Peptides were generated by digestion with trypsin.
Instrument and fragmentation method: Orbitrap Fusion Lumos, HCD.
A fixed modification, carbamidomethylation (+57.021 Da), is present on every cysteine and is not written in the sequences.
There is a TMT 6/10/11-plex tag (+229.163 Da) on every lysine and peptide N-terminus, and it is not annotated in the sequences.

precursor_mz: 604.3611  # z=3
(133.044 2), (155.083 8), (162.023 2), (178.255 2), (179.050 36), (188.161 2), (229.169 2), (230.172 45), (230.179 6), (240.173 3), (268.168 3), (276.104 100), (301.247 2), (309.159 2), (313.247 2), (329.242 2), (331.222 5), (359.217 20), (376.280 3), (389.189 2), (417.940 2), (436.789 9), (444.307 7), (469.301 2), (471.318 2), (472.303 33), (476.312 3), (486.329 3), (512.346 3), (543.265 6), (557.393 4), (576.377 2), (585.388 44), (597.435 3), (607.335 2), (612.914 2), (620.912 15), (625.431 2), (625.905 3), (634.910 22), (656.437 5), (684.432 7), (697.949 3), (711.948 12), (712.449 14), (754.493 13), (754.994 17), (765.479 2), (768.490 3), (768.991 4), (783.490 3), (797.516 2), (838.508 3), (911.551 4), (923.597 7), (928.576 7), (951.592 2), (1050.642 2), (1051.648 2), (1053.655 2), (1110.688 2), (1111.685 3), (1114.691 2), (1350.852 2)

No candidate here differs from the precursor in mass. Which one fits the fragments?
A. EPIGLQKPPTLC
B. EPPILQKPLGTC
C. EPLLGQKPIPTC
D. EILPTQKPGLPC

Which one? D, EILPTQKPGLPC. b and y ions matched to peaks: 2 for A, 2 for B, 2 for C and 12 for D.

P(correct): 99%
Assignments: 133.044 C(cam) immonium, 155.083 internal PG, 179.050 y(1)+, 230.172 intact tag, 268.168 internal PGL, 276.104 y(2)+, 331.222 a(1)+, 359.217 b(1)+, 389.189 y(3)+, 444.307 a(2)+, 472.303 b(2)+, 486.329 internal QK, 512.346 internal KPG, 543.265 y(5)+, 557.393 a(3)+, 585.388 b(3)+, 625.431 internal KPGL, 625.905 b(7)-H2O++, 634.910 b(7)++, 684.432 internal PTQK, 711.948 b(9)++, 712.449 b(9)++ 13C, 765.479 b(5)-H2O+, 768.490 b(10)++, 768.991 b(10)++ 13C, 783.490 b(5)+, 838.508 internal PTQKPG, 911.551 b(6)+